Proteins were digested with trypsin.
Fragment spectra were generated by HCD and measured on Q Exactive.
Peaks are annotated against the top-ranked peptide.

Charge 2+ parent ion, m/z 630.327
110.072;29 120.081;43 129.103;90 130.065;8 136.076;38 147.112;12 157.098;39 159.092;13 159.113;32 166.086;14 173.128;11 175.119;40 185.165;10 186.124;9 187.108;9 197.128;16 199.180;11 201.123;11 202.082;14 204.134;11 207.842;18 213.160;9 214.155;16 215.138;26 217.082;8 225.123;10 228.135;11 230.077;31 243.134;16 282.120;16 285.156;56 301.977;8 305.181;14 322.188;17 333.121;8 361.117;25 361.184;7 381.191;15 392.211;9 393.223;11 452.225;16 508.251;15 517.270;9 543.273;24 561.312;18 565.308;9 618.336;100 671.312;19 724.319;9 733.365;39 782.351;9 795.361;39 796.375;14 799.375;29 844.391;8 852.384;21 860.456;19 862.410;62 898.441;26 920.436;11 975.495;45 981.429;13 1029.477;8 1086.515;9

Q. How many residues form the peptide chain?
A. It contains 12 residues.

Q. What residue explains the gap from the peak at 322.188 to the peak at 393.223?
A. A difference of 71.035 is observed; it matches alanine (A), residue mass 71.037.

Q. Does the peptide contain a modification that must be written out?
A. No modification to report.

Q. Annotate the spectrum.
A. 175.12 y1 +R, 322.19 y2 +F, 393.22 y3 +A, 561.31 y5 +PA, 618.34 y6 +G, 733.37 y7 +D, 862.41 y8 +E, 975.50 y9 +L, 157.10 b2 +GV, 285.16 b3 +Q, 796.38 b8, 844.39 y8-H2O, 1086.52 y10-NH3, 543.27 y10-H2O 2+, 129.10 a2, 215.14 internal LE-CO, 225.12 internal LE-H2O, 228.14 internal VQ, 243.13 internal LE, 120.08 Imm-F

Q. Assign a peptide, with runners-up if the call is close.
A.
1. GVQLEDGPAAFR, 99%

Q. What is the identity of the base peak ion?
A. What appears at m/z 618.336 is y6, namely the last 6 residues (GPAAFR), charge 1+.

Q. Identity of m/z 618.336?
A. Peak at m/z 618.336, assigned y6: the last 6 residues (GPAAFR), charge 1+.

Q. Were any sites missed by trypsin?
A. No.

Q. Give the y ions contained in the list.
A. y1, y2, y3, y5, y6, y7, y8 and y9.